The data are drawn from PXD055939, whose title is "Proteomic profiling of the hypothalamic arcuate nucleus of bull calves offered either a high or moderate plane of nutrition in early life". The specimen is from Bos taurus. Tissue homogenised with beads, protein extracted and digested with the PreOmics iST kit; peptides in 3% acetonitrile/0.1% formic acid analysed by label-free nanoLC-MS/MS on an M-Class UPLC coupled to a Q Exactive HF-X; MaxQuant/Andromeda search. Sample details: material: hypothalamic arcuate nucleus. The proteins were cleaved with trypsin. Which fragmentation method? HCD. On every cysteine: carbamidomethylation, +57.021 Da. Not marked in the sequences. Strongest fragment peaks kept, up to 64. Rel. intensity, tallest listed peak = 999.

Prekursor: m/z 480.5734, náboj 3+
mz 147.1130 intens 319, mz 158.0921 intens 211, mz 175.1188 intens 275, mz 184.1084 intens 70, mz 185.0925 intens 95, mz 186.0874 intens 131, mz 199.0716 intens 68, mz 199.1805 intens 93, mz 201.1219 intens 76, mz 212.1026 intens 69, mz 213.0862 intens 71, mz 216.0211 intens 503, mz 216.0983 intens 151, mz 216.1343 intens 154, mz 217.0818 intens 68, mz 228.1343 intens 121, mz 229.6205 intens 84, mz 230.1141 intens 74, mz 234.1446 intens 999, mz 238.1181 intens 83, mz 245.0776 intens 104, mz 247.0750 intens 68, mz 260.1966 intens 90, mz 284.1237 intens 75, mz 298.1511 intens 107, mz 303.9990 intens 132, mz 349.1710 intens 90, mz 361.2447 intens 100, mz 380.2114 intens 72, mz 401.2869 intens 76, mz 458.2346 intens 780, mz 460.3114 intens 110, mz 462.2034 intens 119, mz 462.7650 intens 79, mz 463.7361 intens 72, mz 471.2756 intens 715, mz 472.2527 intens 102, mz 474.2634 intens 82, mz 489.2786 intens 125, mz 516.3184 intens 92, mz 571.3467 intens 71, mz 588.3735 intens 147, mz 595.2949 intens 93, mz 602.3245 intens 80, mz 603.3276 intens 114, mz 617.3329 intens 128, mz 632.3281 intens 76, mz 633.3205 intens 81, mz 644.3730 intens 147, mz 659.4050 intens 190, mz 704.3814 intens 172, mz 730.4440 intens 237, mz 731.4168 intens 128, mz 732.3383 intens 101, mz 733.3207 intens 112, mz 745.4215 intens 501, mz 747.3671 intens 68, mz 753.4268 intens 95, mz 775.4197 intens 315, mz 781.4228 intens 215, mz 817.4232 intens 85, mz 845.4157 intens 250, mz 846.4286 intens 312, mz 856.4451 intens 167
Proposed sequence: RM(ox)EELGLHPADR (strong, 90%)
Modified residues: oxidation on M2
Monoisotopic mass: 1438.6987 Da
Matched intensity: 20%
From protein: Proline dehydrogenase 1, mitochondrial (PRODH, Q148G5)
Observed mass: 1438.698 Da
Residues the ladder does not order: R1-G6, P9-D11
Peak identities: 158.0921 [y1-NH3], 175.1188 [y1], 229.6205 [y4++], 298.1511 [y5++], 458.2346 [y4], 595.2949 [y5], 732.3383 [b6], 781.4228 [b7-CH4SO], 817.4232 [a7], 845.4157 [b7]
Further peaks fit a co-eluting peptide: QTAAQVTLK [z=2] - 147.1130 [y1], 230.1141 [b2], 260.1966 [y2], 361.2447 [y3], 460.3114 [y4], 588.3735 [y5], 659.4050 [y6], 730.4440 [y7]